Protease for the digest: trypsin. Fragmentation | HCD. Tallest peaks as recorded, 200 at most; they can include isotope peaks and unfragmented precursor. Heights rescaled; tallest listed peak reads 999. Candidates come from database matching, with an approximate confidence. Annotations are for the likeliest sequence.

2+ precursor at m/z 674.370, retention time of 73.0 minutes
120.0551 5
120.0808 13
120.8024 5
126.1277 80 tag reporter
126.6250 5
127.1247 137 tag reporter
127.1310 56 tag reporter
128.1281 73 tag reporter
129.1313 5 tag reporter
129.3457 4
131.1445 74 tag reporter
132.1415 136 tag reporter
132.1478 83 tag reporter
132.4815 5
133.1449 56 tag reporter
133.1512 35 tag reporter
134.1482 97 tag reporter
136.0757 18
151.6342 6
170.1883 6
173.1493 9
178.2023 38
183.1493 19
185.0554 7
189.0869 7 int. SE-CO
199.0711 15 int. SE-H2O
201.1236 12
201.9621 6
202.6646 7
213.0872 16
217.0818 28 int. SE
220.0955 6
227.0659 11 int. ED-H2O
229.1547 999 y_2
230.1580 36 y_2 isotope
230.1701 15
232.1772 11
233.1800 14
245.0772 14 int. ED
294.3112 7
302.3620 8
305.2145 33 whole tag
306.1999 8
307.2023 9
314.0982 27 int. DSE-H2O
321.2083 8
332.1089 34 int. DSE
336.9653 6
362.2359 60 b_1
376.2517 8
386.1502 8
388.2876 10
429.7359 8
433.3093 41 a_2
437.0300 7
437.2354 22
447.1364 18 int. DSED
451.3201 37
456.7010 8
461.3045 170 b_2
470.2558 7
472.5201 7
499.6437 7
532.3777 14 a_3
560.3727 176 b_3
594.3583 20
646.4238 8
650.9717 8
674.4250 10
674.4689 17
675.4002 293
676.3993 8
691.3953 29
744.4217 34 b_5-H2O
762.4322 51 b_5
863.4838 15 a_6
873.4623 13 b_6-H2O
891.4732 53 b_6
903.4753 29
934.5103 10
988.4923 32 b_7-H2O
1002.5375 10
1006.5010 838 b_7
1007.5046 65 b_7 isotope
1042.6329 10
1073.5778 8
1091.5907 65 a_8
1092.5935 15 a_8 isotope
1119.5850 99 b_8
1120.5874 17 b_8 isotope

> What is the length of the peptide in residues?
A total of 10 residues.

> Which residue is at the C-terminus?
Leucine or isoleucine, L/I.

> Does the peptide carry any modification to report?
Yep: a TMTpro tag on the N-terminus.

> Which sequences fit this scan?
(tmtpro)-GVVDSEDLPL (95%); alternatively (tmtpro)-GVVDSEDIPL (5%)
Mass alone cannot separate the I and L versions.

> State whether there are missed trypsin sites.
No site was missed.

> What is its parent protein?
Heat shock protein HSP 90-alpha (Hsp90aa1, P07901), residues 388 to 397 (other genes whose proteins hold it: 2).

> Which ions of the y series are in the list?
y2.